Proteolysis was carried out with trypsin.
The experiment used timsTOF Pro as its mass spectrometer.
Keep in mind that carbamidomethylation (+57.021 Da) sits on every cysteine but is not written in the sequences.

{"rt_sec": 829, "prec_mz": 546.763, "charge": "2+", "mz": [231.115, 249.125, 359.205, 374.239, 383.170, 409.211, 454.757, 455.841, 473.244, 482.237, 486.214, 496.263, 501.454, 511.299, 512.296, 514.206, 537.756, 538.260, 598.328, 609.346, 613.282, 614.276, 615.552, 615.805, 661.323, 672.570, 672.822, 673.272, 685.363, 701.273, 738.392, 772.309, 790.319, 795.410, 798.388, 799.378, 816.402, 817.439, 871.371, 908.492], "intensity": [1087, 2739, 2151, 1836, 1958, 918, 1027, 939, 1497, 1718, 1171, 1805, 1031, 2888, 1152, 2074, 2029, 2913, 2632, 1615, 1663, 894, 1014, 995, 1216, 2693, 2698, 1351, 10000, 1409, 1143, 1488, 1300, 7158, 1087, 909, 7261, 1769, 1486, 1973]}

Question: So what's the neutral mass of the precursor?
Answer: 1091.511 Da; that is (m/z − 1.00728) times 2.

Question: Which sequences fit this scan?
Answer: EFMSSHAVGK - 99%

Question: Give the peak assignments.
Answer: 249.13 a2 | 374.24 y4 | 383.17 int SSHA | 482.24 y9^2+ | 511.30 y5 | 537.76 p-18^2+ | 598.33 y6 | 685.36 y7 | 701.27 b6-18 | 772.31 b7-18 | 790.32 b7 | 798.39 y8-18 | 799.38 y8-17 | 816.40 y8 | 871.37 b8-18

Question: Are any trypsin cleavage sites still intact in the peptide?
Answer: The peptide contains none.

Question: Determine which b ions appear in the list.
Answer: b7.

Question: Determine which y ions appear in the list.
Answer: y4, y5, y6, y7, y8 and y9.